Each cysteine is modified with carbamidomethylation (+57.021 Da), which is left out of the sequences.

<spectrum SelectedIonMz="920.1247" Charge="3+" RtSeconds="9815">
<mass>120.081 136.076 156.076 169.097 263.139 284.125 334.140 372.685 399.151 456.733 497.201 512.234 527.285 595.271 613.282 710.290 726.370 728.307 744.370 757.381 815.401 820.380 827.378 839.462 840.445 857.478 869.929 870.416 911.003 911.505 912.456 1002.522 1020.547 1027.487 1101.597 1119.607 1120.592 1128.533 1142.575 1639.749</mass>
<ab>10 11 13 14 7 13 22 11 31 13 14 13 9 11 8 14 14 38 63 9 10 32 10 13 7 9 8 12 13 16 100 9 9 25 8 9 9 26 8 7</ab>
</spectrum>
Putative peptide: GSITSVQAIYVPADDLTDPAPATTFAH (90%)
Mods: none
Formula: C123H188N30O42
Theoretical neutral mass: 2757.3497 Da
Error: +0.9 ppm
From protein: ATP synthase F(1) complex subunit beta, mitochondrial (ATP5F1B, P06576)
Observed mass: 2757.352 Da
Order not shown by the fragments: G1-I9, P12-L16, P21-A26
Labelled peaks: imm. F (120.08) | imm. Y (136.08) | y1 (156.08) | PA internal (169.10) | YV internal (263.14) | PAD internal (284.13) | y7++ (372.69) | PADD internal (399.15) | y9++ (456.73) | PADDL internal (512.23) | b6-H2O (527.29) | PADDLT internal (613.28) | b8-H2O (726.37) | y7 (744.37) | y8 (815.40) | y16++ (820.38) | b9-H2O (839.46) | b9-NH3 (840.45) | b9 (857.48) | y17++ (869.93) | y9 (912.46) | b10-H2O (1002.52) | b10 (1020.55) | y10 (1027.49) | b11-H2O (1101.60) | b11 (1119.61) | y11 (1128.53) | y16 (1639.75)

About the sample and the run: The sample originates from Homo sapiens. Sample conditions: material: prostate tissue, FFPE radical prostatectomy; extract: whole cell protein extract, FASP digest; method: super-SILAC spike-in, SAX fractionation, Q Exactive. Fragmentation was done with HCD.